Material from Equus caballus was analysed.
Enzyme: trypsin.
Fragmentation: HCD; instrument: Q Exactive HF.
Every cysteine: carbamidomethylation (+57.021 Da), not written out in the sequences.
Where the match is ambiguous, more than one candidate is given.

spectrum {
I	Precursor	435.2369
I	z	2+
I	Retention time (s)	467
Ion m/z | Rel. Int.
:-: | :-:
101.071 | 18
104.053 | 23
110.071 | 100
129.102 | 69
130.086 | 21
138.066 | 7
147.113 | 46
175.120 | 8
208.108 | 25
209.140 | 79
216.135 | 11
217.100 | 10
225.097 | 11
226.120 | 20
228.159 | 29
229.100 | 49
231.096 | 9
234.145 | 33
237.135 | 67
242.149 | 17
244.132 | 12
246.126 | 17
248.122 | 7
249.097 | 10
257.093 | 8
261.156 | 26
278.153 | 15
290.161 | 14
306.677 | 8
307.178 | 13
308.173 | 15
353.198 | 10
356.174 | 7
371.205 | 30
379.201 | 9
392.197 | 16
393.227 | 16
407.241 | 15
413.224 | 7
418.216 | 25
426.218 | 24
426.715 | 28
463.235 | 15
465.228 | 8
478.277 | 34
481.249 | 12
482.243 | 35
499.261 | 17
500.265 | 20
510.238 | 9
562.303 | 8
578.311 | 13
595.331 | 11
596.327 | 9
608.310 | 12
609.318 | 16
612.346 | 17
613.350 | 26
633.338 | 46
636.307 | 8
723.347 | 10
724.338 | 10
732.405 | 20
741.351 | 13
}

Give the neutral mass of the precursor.
It comes to 868.459 Da, via (m/z − 1.00728) × 2.

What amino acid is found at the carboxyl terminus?
K (lysine).

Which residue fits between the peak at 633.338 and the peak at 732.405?
Measured gap 99.067 versus residue mass 99.068: a match to valine (V).

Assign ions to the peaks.
104.053 → Imm-M
110.071 → Imm-H
129.102 → y1-18
130.086 → y1-17
147.113 → y1
209.140 → a2
237.135 → b2
242.149 → internal AVA
244.132 → y2-17
261.156 → y2
290.161 → b3-18
308.173 → b3
392.197 → y3
407.241 → b4
463.235 → y4
478.277 → b5
562.303 → y5
609.318 → b6
633.338 → y6
732.405 → y7

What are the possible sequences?
HVAVAMNK (very strong, 99%)

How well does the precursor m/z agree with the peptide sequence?
The mass error is +0.4 ppm, as the calculated m/z is 435.2367.

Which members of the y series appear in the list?
y1, y2, y3, y4, y5, y6 and y7.